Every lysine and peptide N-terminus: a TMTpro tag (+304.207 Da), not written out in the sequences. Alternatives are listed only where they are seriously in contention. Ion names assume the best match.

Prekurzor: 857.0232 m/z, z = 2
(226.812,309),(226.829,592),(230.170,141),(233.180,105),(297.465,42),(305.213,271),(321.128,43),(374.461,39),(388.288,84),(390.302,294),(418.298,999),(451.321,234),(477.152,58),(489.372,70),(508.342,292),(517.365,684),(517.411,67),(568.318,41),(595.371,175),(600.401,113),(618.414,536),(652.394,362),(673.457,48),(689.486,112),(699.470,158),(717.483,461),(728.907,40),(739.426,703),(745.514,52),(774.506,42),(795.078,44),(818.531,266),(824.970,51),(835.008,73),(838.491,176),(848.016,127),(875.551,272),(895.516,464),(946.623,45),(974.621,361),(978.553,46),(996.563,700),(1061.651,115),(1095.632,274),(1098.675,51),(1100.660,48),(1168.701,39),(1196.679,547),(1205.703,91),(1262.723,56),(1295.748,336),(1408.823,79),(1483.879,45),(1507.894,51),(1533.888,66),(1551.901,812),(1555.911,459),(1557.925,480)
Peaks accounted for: 418.298 [b1] | 739.426 [y5] | 996.563 [y8] | 517.365 [b2] | 1196.679 [y10] | 618.414 [b3] | 895.516 [y7] | 717.483 [b4] | 652.394 [y4] | 974.621 [b7] | 1295.748 [y11] | 390.302 [a1] | 508.342 [y2] | 1095.632 [y9] | 875.551 [b6] | 305.213 [intact tag] | 818.531 [b5] | 451.321 [y1] | 838.491 [y6] | 595.371 [y3] | 699.470 [b4-H2O] | 848.016 [p-H2O 2+] | 1061.651 [b8] | 600.401 [b3-H2O] | 689.486 [a4] | 1205.703 [b10] | 489.372 [a2] | 1262.723 [b11] | 1100.660 [b9-H2O] | 978.553 [y8-H2O] | 946.623 [a7]
Call: LVTVTGVSGSGK (prob. 99%)
Modified residues: only the fixed ones
Formula: C63[13C]14H135N15[15N]4O23
Calculated mass: 1712.0329 Da
Share of listed intensity explained: 70%
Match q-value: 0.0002
Protein's organism: Bdellovibrio bacteriovorus
Neutral mass: 1712.032 Da

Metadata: The sample under study is from Bdellovibrio bacteriovorus HD100. Recorded for this sample: strain: HD100 and K-12 MG1655; material: cell pellet; genotype: wild type; medium: Ca/HEPES buffer. Digestion: trypsin. The experiment used Orbitrap Fusion Lumos as its mass spectrometer.